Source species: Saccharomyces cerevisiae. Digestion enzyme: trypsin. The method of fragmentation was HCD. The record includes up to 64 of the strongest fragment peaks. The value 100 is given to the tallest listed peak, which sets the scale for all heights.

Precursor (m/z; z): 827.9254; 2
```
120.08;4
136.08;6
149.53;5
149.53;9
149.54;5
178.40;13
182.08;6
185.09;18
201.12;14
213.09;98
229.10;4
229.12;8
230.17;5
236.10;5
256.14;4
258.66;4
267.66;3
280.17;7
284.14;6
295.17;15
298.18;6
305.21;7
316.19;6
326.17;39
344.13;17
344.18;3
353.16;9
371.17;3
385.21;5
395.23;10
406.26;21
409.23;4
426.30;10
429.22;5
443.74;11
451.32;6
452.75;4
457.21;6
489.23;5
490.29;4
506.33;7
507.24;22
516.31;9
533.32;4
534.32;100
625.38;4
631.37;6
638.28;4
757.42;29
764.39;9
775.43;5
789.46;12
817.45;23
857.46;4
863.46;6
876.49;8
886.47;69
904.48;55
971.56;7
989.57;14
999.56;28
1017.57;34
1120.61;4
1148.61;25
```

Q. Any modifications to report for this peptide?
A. Yes. On the peptide: a TMTpro tag on the N-terminus.

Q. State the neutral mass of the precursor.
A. The value is 1653.836 Da, the product of (m/z − 1.00728) and 2.

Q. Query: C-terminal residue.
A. That is tyrosine (Y).

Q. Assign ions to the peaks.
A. {"534.32": "b2", "213.09": "internal PD", "886.47": "b5-H2O", "904.48": "b5", "326.17": "internal PDL", "1017.57": "b6", "999.56": "b6-H2O", "1148.61": "b7", "817.45": "b4", "507.24": "y4", "406.26": "b1", "185.09": "internal PD-CO", "344.13": "internal MPD", "295.17": "y2", "201.12": "internal SI", "989.57": "a6", "789.46": "a4", "516.31": "b2-H2O", "353.16": "internal PWS-H2O", "229.12": "internal DL", "876.49": "a5", "305.21": "intact tag", "506.33": "a2", "182.08": "y1", "284.14": "internal PW", "136.08": "immonium Y", "457.21": "internal IMPD", "631.37": "b3", "429.22": "internal SIMP", "489.23": "y4-H2O", "256.14": "internal PW-CO", "638.28": "y5", "1120.61": "a7", "229.10": "internal MP", "371.17": "internal PWS"}

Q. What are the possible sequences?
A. (+304.21)-TQPWSIMPDLY
Estimated confidence: near certain
Close rivals: none

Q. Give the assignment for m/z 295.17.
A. m/z 295.17 is assigned as y2, that is, the last 2 residues (LY), charge 1+.

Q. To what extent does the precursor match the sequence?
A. That is an error of -2.1 ppm, since the calculated m/z is 827.9271.

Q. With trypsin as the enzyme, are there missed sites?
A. Zero missed sites.

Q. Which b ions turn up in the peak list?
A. b1, b2, b3, b4, b5, b6 and b7.